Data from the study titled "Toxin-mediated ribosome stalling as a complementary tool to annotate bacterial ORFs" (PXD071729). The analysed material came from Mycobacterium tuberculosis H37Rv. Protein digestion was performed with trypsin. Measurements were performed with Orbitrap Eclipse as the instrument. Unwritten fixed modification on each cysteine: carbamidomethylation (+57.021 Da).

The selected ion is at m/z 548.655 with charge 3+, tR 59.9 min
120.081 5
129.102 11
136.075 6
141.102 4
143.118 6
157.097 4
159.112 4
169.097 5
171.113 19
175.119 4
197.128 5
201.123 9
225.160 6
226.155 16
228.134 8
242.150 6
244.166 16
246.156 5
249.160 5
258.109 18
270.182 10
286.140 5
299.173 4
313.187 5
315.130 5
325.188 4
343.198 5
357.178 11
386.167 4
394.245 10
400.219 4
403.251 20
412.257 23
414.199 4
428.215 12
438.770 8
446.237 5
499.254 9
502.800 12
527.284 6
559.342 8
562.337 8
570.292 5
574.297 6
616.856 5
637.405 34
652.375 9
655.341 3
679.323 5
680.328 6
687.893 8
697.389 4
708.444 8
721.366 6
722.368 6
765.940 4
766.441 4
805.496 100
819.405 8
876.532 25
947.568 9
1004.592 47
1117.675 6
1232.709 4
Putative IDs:
1. IGVAADIGAAPAPKPAPK, 0.99
Modified residues: none
Elemental formula: C75H126N20O21
Share of listed intensity explained: 78%
Bond coverage: 14 of 17
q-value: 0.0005
Protein match: Dihydrolipoyllysine-residue acetyltransferase component of pyruvate dehydrogenase complex (dlaT, P9WIS7)
Species: Mycobacterium tuberculosis
Precursor neutral mass: 1642.943 Da
Stretches of unproven order: P13-K14, P15-A16, P17-K18
Fragment assignments: 244.166 -> y2 +PK; 637.405 -> y6; 708.444 -> y7 +A; 805.496 -> y8 +P; 403.251 -> y8(2+); 876.532 -> y9 +A; 438.770 -> y9(2+); 947.568 -> y10 +A; 1004.592 -> y11 +G; 502.800 -> y11(2+); 1117.675 -> y12 +I; 559.342 -> y12(2+); 652.375 -> y14(2+) +AD; 687.893 -> y15(2+) +A; 765.940 -> y17(2+) +GV; 171.113 -> b2 +IG; 270.182 -> b3 +V; 412.257 -> b5 +AA; 527.284 -> b6 +D; 697.389 -> b8 +IG; 1232.709 -> b14; 616.856 -> b14(2+); 129.102 -> y1-18; 226.155 -> y2-18; 394.245 -> b5-18; 143.118 -> a2; 141.102 -> int. AP-28; 157.097 -> int. GV; 169.097 -> int. AP; 228.134 -> int. GVA; 242.150 -> int. VAA; 258.109 -> int. AAD; 286.140 -> int. DIG; 299.173 -> int. GVAA; 313.187 -> int. IGAA; 357.178 -> int. VAAD; 562.337 -> int. PAPKPA; 766.441 -> y17(2+) iso1